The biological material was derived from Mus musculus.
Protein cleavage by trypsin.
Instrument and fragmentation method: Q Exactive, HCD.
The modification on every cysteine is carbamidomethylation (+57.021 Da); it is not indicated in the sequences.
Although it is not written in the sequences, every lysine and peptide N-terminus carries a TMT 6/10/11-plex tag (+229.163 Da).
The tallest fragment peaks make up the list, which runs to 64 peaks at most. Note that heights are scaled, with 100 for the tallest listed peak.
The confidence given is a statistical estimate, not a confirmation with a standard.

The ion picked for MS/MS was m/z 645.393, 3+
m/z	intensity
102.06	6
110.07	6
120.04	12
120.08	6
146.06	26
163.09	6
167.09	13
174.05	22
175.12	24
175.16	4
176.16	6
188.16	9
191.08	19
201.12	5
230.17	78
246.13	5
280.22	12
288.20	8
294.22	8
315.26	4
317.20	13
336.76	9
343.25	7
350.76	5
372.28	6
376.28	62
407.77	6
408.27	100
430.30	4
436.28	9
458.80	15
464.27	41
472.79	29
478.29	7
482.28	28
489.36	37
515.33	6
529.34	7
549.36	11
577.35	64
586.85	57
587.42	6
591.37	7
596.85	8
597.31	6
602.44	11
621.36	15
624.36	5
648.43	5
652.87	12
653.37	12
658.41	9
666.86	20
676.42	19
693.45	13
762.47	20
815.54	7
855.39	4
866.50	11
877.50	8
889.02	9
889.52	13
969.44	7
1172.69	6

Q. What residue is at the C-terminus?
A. Residue: lysine (K).

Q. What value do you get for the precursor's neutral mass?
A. The calculation (m/z − 1.00728) × 3 returns 1933.157 Da.

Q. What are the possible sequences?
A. {"KLDELDCLIK": "high, 99%"}

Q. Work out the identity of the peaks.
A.
mz,ion
102.06,E immonium
230.17,whole tag
294.22,b1++
350.76,b2++
376.28,y1+
408.27,b3++
472.79,b4++
489.36,y2+
529.34,b5++
586.85,b6++
587.42,b1+
602.44,y3+
666.86,b7++
762.47,y4+
815.54,b3+
877.50,y5+
1172.69,b6+

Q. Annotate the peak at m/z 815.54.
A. The ion at m/z 815.54 is b3+, corresponding to the first 3 residues (KLD), charge 1+.